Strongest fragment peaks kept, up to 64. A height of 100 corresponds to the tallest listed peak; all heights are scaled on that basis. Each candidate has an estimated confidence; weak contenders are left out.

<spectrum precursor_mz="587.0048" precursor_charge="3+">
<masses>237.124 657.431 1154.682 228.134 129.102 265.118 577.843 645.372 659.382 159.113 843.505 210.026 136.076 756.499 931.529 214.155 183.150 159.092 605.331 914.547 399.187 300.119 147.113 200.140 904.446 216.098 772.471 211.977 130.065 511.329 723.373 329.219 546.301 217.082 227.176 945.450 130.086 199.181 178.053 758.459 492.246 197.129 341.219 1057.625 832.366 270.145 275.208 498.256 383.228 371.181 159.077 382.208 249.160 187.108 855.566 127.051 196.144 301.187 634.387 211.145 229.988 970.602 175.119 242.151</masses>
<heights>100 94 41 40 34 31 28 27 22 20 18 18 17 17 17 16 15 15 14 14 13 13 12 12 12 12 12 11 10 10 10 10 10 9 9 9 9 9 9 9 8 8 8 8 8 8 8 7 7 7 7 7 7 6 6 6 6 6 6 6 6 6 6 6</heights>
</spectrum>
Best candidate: TYLNLPSDVVPATLKK (confidence 99%)
Chemical formula: C81H135N19O24; Calculated monoisotopic mass: 1757.9927 Da; Matched intensity: 62%; Backbone bonds with an ion: 10 of 15; Order taken from the database: T1-Y2, L3-N4, P11-L14
Assigned peaks:
y1: 147.113
y2: 275.208
y6: 657.431
y6 2+: 329.219
y7: 756.499
y8: 855.566
y9: 970.602
y10: 1057.625
y11: 1154.682
y11 2+: 577.843
y12 2+: 634.387
b2: 265.118
b4: 492.246
b5: 605.331
b8: 904.446
y1-H2O: 129.102
y1-NH3: 130.086
a2: 237.124
int. LP-CO: 183.150
int. VP: 197.129
int. LN-CO: 200.140
int. LP: 211.145
int. LN: 228.134
int. PAT: 270.145
int. PSD: 300.119
int. LNL: 341.219
int. PATL: 383.228
int. PSDV: 399.187
int. PSDVV: 498.256
imm. Y: 136.076

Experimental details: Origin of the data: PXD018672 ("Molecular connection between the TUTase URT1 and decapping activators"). Sample species: Arabidopsis thaliana. Enzymatic digestion was performed using trypsin.